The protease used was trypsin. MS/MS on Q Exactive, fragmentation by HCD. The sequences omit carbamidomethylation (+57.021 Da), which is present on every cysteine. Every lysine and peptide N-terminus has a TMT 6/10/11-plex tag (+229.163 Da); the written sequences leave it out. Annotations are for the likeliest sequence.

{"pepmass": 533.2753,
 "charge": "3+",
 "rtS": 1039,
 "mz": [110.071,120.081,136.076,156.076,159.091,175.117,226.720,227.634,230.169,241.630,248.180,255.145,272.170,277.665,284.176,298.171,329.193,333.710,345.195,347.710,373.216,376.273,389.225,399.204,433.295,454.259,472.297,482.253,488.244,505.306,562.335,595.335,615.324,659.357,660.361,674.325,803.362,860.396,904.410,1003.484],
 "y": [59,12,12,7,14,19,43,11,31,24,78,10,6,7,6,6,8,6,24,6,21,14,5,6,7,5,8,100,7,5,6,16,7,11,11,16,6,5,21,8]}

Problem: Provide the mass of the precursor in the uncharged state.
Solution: The expression (m/z − 1.00728) × 3 evaluates to 1596.804 Da.

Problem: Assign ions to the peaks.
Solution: {"175.117": "y1", "272.170": "y2", "373.216": "y3", "488.244": "y4", "674.325": "y5", "803.362": "y6", "904.410": "y7", "1003.484": "y8", "345.195": "b1", "482.253": "b2", "241.630": "b2^2+", "595.335": "b3", "298.171": "b3^2+", "347.710": "b4^2+", "255.145": "y2-NH3", "389.225": "b5-H2O^2+", "454.259": "a2", "110.071": "Imm-H", "159.091": "Imm-W", "230.169": "cleaved tag"}

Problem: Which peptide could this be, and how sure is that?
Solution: N[Deamidated]HIVTEWDTPR
Assignment confidence: 99%
Lower-ranked matches: none

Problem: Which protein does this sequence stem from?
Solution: Glycolate oxidase 2 (GLO2, Q9LRS0), residues 352 to 362 (shared; other genes: 3).

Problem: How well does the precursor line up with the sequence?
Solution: Since the calculated m/z is 533.2772, the error works out to -3.7 ppm.

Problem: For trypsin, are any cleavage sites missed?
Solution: Zero missed sites.